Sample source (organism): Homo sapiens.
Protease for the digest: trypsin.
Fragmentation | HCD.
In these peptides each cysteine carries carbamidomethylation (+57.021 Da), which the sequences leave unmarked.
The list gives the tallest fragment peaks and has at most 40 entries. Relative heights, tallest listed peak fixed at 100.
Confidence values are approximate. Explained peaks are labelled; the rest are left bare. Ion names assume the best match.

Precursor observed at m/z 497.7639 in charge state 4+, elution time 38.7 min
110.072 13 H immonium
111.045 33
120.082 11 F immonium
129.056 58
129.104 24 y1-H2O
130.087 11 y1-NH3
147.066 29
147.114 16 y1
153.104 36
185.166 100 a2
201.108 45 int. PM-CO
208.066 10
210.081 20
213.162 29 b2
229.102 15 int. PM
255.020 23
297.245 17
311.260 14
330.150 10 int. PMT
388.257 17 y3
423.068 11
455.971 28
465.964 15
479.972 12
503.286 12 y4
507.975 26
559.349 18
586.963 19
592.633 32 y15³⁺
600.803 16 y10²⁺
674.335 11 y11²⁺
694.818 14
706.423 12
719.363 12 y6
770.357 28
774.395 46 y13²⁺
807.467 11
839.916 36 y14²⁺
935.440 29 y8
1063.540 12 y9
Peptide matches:
#1 LVPMTVFHKTDSEDLQK	99%
Chemical formula: C88H142N22O28S
Matched intensity: 53%
Source protein: Prolyl endopeptidase-like (PREPL, Q4J6C6)
Stretches of unproven order: L1-V2, T5-V6, T10-D11, S12-E13, L15-Q16